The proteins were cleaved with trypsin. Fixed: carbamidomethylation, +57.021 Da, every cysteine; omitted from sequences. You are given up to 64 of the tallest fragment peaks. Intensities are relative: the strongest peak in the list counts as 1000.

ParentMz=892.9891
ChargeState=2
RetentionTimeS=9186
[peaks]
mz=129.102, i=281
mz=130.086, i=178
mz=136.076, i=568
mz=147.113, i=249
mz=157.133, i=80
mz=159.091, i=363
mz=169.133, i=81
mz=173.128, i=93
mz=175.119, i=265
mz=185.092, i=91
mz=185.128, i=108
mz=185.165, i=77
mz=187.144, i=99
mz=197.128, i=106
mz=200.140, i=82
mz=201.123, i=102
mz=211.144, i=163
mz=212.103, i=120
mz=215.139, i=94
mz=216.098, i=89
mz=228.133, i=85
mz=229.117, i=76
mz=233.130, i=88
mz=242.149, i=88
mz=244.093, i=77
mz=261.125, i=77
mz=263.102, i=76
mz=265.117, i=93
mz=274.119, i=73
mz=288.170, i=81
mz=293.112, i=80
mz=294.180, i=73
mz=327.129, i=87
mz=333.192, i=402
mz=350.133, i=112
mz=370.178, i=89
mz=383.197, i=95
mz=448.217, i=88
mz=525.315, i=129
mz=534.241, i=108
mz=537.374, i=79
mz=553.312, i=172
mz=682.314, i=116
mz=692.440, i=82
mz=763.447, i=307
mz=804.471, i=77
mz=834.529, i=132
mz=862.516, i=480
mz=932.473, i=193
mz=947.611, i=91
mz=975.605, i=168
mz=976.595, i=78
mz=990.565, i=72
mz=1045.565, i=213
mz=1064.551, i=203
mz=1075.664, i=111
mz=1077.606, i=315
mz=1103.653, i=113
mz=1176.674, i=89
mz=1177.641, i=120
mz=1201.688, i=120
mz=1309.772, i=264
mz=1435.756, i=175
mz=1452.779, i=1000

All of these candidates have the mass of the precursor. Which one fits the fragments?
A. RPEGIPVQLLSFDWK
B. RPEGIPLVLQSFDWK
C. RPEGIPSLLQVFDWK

Option: B; peptide: RPEGIPLVLQSFDWK. How many b and y ions does each candidate match? 9 for A, 11 for B and 6 for C.

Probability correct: 0.99
Explained peaks:
1452.779	b13
862.516	b8
333.192	y2
159.091	W immonium
763.447	b7
129.102	y1-H2O
147.113	y1
130.086	y1-NH3
1435.756	b13-NH3
553.312	b5
975.605	b9
525.315	a5
682.314	y5
1103.653	b10
350.133	internal SFD
1075.664	a10
383.197	b3
448.217	y3